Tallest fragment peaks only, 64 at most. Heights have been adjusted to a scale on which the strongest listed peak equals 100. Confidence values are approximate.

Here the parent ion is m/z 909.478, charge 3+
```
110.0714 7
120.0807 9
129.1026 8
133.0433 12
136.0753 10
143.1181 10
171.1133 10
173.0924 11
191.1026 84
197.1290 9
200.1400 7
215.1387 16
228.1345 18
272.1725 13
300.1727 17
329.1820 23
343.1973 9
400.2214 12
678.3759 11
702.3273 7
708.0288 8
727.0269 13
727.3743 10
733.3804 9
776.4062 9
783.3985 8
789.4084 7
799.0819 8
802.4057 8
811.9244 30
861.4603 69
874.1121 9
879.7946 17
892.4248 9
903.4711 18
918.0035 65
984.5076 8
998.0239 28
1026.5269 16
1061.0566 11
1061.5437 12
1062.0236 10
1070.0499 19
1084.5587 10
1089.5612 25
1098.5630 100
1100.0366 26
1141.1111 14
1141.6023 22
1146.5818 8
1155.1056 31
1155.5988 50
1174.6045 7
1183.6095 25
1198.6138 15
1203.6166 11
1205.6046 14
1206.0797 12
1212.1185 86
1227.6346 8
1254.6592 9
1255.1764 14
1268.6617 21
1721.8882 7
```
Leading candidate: WLLQHTEYRPQVAVIC[Carbamidomethyl]GSGLGGLTA [0.99]
Formula: C122H192N34O35S; Calculated monoisotopic mass: 2725.4010 Da; Intensity explained: 80%; Bond coverage: 15 of 24; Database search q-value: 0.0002; Neutral mass: 2725.412 Da; Order not fixed by the main ion series: W1-L2, L3-H5, T6-R9, P10-V12, T24-A25
Assignments:
```
110.0714 7 (imm(H))
120.0807 9 (n/a)
129.1026 8 (n/a)
133.0433 12 (imm(C(cam)))
136.0753 10 (imm(Y))
143.1181 10 (int. VA-CO)
171.1133 10 (int. VA)
173.0924 11 (y_2-H2O+)
191.1026 84 (y_2+)
197.1290 9 (int. LT-H2O)
200.1400 7 (int. QV-CO)
215.1387 16 (int. LT)
228.1345 18 (int. QV)
272.1725 13 (a_2+)
300.1727 17 (b_2+)
329.1820 23 (int. GGLT)
343.1973 9 (y_4-H2O+)
400.2214 12 (y_5-H2O+)
678.3759 11 (b_5+)
702.3273 7 (n/a)
708.0288 8 (n/a)
727.0269 13 (n/a)
727.3743 10 (n/a)
733.3804 9 (n/a)
776.4062 9 (b_12++)
783.3985 8 (n/a)
789.4084 7 (n/a)
799.0819 8 (n/a)
802.4057 8 (n/a)
811.9244 30 (b_13++)
861.4603 69 (b_14++)
874.1121 9 (n/a)
879.7946 17 (n/a)
892.4248 9 (y_10+)
903.4711 18 (p-H2O+++)
918.0035 65 (b_15++)
984.5076 8 (n/a)
998.0239 28 (b_16++)
1026.5269 16 (b_17++)
1061.0566 11 (b_18-H2O++)
1061.5437 12 (b_18-NH3++)
1062.0236 10 (n/a)
1070.0499 19 (b_18++)
1084.5587 10 (y_21-H2O++)
1089.5612 25 (b_19-H2O++)
1098.5630 100 (b_19++)
1100.0366 26 (n/a)
1141.1111 14 (n/a)
1141.6023 22 (n/a)
1146.5818 8 (b_20-NH3++)
1155.1056 31 (b_20++)
1155.5988 50 (b_20++ iso1)
1174.6045 7 (b_21-H2O++)
1183.6095 25 (b_21++)
1198.6138 15 (n/a)
1203.6166 11 (b_22-NH3++)
1205.6046 14 (y_23-NH3++)
1206.0797 12 (n/a)
1212.1185 86 (b_22++)
1227.6346 8 (b_9+)
1254.6592 9 (n/a)
1255.1764 14 (n/a)
1268.6617 21 (b_23++)
1721.8882 7 (b_14+)
```

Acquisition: Species: Mus musculus. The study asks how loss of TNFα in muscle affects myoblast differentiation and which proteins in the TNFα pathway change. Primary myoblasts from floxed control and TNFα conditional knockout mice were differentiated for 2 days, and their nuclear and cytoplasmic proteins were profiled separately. Experimental condition: material: primary myoblasts; genotype: floxed control (Tnf flox); time: 2 days differentiation; extract: cytoplasmic protein fraction. Digestion enzyme: trypsin. MS instrument: Orbitrap Exploris 480 | fragmentation: HCD.